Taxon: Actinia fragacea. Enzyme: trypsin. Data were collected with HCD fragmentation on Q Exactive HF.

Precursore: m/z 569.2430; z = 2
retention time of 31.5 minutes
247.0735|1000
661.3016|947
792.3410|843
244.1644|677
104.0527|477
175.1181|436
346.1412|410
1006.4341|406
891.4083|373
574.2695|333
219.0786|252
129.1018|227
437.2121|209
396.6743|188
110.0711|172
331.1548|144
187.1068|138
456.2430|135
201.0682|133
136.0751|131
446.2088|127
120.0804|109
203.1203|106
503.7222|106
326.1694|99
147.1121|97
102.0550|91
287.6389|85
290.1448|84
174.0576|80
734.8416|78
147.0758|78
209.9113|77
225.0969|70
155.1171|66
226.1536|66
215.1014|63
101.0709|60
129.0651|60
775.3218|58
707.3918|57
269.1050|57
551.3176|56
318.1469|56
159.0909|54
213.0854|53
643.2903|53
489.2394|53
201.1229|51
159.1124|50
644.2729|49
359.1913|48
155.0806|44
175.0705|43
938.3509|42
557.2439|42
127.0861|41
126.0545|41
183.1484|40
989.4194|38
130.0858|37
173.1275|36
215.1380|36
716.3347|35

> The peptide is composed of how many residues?
9 amino acid residues.

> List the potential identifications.
1) MDVMSHFDR [confident, 99%]

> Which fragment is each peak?
247.0735 -> b2; 661.3016 -> y5; 792.3410 -> y6; 104.0527 -> M immonium; 175.1181 -> y1; 346.1412 -> b3; 1006.4341 -> y8; 891.4083 -> y7; 574.2695 -> y4; 219.0786 -> a2; 437.2121 -> y3; 396.6743 -> y6++; 110.0711 -> H immonium; 331.1548 -> y5++; 187.1068 -> int DV-CO; 446.2088 -> y7++; 120.0804 -> F immonium; 503.7222 -> y8++; 287.6389 -> y4++; 290.1448 -> y2; 225.0969 -> int SH; 215.1014 -> int DV; 775.3218 -> y6-NH3; 318.1469 -> a3; 643.2903 -> y5-H2O; 644.2729 -> y5-NH3; 557.2439 -> y4-NH3

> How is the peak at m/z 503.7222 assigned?
The peak at m/z 503.7222 comes from y8++, that is, the last 8 residues (DVMSHFDR), charge 2+.